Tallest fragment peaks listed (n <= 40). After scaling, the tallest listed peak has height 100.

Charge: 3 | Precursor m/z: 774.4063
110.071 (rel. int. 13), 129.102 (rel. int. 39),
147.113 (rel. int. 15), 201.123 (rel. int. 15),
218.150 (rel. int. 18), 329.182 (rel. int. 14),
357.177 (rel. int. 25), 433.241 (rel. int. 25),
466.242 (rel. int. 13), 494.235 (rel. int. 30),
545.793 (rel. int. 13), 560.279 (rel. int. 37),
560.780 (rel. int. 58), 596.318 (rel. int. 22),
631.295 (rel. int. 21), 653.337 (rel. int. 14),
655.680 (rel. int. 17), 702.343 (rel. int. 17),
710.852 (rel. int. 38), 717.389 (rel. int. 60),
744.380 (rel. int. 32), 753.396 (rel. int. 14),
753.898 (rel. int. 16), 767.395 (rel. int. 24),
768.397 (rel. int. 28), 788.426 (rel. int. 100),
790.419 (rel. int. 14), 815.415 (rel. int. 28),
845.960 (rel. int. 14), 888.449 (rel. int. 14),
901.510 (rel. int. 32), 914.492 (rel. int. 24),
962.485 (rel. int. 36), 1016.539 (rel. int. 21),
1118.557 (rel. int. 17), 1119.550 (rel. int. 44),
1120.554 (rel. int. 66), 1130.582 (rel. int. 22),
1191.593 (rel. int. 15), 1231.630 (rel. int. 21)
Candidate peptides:
1. GEGIHHIAFKTNDIAGNISQAK (99%)
Mods: none; Theoretical neutral mass: 2320.1924 Da; Precursor mass error: +2.0 ppm; Bonds covered: 16 of 21; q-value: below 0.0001; Source protein: Methylmalonyl-CoA epimerase (Amuc_0200, B2UM95); Stretches of unproven order: G1-I4, G16-N17, S19-Q20
Fragment assignments: y8 = 788.43, y7 = 717.39, y1-18 = 129.10, b13(2+) = 710.85, b9 = 962.49, y9 = 901.51, b7 = 744.38, b5 = 494.24, p-18(3+) = 768.40, b8 = 815.42, y4 = 433.24, b4 = 357.18, y17(2+) = 914.49, b14(2+) = 767.40, b11(2+) = 596.32, y11 = 1130.58, b6 = 631.30, y12 = 1231.63, y10 = 1016.54, y2 = 218.15, b13-17(2+) = 702.34, y14(2+) = 753.90, y2-17 = 201.12, y1 = 147.11, b12(2+) = 653.34, y3-17 = 329.18, y16(2+) = 845.96, b17(2+) = 888.45, imm H = 110.07, b10(2+) = 545.79, a5 = 466.24

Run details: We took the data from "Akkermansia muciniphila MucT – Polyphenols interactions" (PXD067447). This one is from Akkermansia muciniphila ATCC BAA-835. Sample conditions: strain: MucT (ATCC BAA-835); material: cells; medium: basal medium; treatment: vehicle control; time: 12 h. The digestion used trypsin. Instrument = Orbitrap Exploris 480; fragmentation = HCD.